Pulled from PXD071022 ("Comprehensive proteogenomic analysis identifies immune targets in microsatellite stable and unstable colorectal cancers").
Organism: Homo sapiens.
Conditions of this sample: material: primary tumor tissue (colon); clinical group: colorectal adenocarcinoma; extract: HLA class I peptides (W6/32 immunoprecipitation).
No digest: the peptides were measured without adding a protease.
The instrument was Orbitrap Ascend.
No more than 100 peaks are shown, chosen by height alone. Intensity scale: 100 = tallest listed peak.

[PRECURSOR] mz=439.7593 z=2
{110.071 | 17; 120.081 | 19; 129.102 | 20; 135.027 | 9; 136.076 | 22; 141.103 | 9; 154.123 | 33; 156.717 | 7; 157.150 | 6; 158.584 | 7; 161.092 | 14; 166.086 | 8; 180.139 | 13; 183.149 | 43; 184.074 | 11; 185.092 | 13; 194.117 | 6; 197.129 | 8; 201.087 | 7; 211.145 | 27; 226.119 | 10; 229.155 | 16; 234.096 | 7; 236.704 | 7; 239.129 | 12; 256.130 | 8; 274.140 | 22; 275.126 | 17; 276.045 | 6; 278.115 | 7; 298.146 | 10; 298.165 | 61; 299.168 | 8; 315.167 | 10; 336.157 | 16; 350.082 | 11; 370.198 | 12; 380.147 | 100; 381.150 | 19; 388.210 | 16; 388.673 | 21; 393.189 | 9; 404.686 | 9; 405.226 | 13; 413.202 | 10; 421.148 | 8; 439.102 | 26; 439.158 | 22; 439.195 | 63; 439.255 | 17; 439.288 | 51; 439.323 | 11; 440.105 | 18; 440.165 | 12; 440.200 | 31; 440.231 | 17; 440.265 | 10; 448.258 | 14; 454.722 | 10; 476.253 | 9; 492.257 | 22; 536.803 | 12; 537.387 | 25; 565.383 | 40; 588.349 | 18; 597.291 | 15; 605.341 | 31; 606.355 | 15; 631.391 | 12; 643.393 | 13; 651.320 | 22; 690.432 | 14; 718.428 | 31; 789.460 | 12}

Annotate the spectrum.
  718.428 b7
  605.341 b6
  492.257 b5
  110.071 imm(H)
  161.092 y2
  690.432 a7
  185.092 b2
  789.460 b8
  393.189 b4
  256.130 b3

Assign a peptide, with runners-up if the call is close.
SPAHVLLAA
Assignment confidence: 95%
Other contenders: none

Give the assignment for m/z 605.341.
The identity of the m/z 605.341 peak is b6: the first 6 residues (SPAHVL), charge 1+.

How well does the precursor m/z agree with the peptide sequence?
Using the theoretical m/z of 439.7584, one obtains an error of +2.2 ppm.